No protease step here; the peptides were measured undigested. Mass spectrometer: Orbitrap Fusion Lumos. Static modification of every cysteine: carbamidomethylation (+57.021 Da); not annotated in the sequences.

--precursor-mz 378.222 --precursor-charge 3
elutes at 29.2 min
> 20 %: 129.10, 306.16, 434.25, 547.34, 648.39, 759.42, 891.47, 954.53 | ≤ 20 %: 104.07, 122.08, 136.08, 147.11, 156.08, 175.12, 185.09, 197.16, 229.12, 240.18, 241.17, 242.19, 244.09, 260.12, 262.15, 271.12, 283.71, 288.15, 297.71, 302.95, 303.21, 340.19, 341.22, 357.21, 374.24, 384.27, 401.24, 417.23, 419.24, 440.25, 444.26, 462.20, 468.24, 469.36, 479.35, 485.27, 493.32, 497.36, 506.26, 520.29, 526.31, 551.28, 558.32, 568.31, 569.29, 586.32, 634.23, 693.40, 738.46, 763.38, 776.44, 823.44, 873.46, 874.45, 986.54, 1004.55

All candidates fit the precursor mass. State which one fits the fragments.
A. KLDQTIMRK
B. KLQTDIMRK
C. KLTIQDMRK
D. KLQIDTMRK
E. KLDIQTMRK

A
Totals of matched b and y ions: 13 for A, 9 for B, 7 for C, 7 for D and 9 for E.

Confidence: 99%
Matched peaks: 129.10 y1-H2O, 147.11 y1, 229.12 int LD, 242.19 b2, 244.09 int DQ, 288.15 int MR, 303.21 y2, 340.19 b3-NH3, 357.21 b3, 417.23 y3-NH3, 434.25 y3, 468.24 b4-NH3, 485.27 b4, 547.34 y4, 558.32 a5, 568.31 b5-H2O, 569.29 b5-NH3, 586.32 b5, 648.39 y5, 759.42 y6-NH3, 776.44 y6, 873.46 y7-H2O, 874.45 y7-NH3, 891.47 y7, 986.54 b8, 1004.55 y8